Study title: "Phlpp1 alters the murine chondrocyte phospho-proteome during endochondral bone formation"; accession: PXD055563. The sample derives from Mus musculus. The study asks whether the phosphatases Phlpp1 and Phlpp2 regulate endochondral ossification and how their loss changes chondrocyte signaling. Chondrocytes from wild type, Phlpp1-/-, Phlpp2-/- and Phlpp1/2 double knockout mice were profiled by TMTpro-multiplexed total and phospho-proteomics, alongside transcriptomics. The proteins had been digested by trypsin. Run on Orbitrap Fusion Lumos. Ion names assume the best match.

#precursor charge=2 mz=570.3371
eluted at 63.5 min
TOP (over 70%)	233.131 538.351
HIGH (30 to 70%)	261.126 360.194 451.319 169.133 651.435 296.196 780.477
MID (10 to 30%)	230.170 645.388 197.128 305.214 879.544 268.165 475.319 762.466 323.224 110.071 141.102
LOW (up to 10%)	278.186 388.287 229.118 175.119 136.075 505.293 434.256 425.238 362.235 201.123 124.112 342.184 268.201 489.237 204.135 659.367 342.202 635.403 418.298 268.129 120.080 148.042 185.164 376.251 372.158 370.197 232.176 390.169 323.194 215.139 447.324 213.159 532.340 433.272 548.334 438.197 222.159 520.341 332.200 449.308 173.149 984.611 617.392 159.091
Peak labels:
* 451.319 = y1
* 538.351 = y2
* 651.435 = y3
* 780.477 = y4
* 879.544 = y5
* 261.126 = b2
* 360.194 = b3
* 489.237 = b4
* 520.341 = y2-H2O
* 762.466 = y4-H2O
* 197.128 = b2-CH4SO
* 296.196 = b3-CH4SO
* 342.184 = b3-H2O
* 425.238 = b4-CH4SO
* 233.131 = a2
* 332.200 = a3
* 185.164 = int. LV-CO
* 201.123 = int. LS
* 213.159 = int. LV
* 229.118 = int. VE
* 342.202 = int. LVE
* 305.214 = intact tag
Candidate sequences:
- M(+15.99)LVELSK(+304.21) (0.99)
Modified residues: oxidation on M1 and a TMTpro tag on K7 | Elemental formula: C44[13C]7H91N9[15N]2O15S | Explained intensity: 66% | Bond coverage: 5 of 6 | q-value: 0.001 | Protein match: T-complex protein 1 subunit delta (Cct4, P80315) | Residues: 90-96 | Taxon: Mus musculus | Order taken from the database: M1-L2